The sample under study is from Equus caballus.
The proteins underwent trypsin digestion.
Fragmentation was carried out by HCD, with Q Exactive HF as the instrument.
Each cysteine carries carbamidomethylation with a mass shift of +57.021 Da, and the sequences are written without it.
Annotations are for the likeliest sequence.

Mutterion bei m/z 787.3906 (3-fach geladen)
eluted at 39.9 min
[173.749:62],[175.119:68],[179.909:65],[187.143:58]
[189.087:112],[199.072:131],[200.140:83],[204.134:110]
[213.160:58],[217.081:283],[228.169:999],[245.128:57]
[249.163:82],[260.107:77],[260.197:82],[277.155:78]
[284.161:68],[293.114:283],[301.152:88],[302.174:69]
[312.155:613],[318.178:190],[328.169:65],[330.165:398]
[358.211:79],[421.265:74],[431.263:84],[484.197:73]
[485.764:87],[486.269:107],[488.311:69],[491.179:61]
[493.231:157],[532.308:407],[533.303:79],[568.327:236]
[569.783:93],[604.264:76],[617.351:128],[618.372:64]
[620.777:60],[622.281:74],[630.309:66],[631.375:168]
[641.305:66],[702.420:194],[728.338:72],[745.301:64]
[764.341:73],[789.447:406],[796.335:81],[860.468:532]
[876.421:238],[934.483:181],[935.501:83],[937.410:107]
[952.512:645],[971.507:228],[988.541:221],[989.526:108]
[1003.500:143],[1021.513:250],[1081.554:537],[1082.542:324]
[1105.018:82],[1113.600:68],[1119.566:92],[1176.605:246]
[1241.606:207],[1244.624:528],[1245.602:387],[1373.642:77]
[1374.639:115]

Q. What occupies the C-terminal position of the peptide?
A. Lysine, written K.

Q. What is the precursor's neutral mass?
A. A neutral mass of 2359.150 Da follows from (m/z − 1.00728) × 3.

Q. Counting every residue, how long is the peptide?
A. The peptide is 22 residues long.

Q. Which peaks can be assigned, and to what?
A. 260.197 is y2, 488.311 is y4, 617.351 is y5, 860.468 is y8, 988.541 is y9, 1119.566 is y10, 1176.605 is y11, 213.160 is b2, 568.327 is b5, 934.483 is b9, 1021.513 is b10, 1241.606 is b12, 971.507 is y9-NH3, 485.764 is y9-H2O++, 1003.500 is b10-H2O

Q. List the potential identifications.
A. VLAHFPPGDSYGMQGSVEEVLK [99%]
Further peaks fit a co-eluting peptide: DTIYEYSAVTLNGK, charge 2, m/z 787.39; its peaks: 204.134 is y2, 217.081 is b2, 318.178 is y3, 330.165 is b3, 431.263 is y4, 493.231 is b4, 532.308 is y5, 702.420 is y7, 789.447 is y8, 952.512 is y9, 1081.554 is y10, 1244.624 is y11